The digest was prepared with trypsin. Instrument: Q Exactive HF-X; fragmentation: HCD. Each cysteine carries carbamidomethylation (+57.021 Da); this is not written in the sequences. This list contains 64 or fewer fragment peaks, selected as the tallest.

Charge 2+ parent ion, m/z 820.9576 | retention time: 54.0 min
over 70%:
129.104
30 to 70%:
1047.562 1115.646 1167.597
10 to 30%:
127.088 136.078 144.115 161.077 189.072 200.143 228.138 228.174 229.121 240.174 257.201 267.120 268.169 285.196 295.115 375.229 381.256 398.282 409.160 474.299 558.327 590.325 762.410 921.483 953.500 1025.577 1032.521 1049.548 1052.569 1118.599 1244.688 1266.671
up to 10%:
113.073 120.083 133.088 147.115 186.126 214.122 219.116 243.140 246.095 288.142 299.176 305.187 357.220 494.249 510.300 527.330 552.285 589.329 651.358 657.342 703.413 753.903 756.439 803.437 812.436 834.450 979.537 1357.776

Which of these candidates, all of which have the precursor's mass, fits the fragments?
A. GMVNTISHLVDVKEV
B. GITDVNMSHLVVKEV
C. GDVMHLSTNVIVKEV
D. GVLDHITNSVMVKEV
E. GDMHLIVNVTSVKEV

It's A: GMVNTISHLVDVKEV. Counting the matched b and y ions gives 11 for A, 5 for B, 5 for C, 5 for D and 5 for E.

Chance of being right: 0.90
Matched peaks: a2 (161.077), b2 (189.072), y2-H2O (229.121), b3 (288.142), y3-H2O (357.220), y3 (375.229), y4 (474.299), y5 (589.329), b14-NH3++ (753.903), b14++ (762.410), precursor-NH3++ (812.436), b9 (953.500), y9 (1025.577), b10 (1052.569), b11 (1167.597), b12 (1266.671)
Looks chimeric with: AKVETQVAEENNVQSMIDGLASK (3+), giving y1 (147.115), b2 (200.143), y3 (305.187), y6 (590.325), y7 (703.413), b7 (756.439), y8 (834.450), y9 (921.483), y10 (1049.548)